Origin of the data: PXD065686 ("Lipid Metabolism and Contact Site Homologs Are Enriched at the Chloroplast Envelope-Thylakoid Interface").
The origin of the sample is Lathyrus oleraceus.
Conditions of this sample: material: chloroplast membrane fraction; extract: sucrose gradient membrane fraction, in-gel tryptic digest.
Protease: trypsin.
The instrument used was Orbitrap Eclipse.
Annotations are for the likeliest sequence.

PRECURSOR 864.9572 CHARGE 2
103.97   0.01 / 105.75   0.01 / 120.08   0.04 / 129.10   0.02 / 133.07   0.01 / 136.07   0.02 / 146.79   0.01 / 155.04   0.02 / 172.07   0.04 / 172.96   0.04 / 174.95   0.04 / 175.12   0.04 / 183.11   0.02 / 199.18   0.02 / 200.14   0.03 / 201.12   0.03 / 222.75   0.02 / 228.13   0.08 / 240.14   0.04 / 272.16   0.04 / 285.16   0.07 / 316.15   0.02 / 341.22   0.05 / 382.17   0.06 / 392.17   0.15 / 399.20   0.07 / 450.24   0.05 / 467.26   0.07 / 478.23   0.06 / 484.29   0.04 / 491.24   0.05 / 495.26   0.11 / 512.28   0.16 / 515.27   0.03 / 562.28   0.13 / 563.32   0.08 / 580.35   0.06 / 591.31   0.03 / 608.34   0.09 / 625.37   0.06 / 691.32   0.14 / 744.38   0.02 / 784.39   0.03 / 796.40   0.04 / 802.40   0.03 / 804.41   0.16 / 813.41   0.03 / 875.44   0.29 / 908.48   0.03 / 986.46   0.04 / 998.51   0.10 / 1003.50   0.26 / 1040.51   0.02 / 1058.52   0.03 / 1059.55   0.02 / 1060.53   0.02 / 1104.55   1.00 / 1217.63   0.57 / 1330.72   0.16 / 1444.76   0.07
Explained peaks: b2-NH3 155.04; b2 172.07; y1 175.12; int. NL-CO 200.14; int. NL 228.13; b3 285.16; int. LNL 341.22; b4-NH3 382.17; y3 392.17; b4 399.20; a5 484.29; y4 491.24; b5-NH3 495.26; b5 512.28; y5 562.28; b6-NH3 608.34; b6 625.37; y6 691.32; y7 804.41; y8 875.44; b9-NH3 908.48; y9 1003.50; y10 1104.55; y11 1217.63; y12 1330.72; y13 1444.76
ID: GNLNLITQALEAVGC[+57.0215]R 99%
Modified residues: carbamidomethylation on C15
Theoretical neutral mass: 1727.8989 Da
Intensity explained: 77%
Cleavages seen: 13 of 15
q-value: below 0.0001
Order not shown by the fragments: G1-N2, G14-C15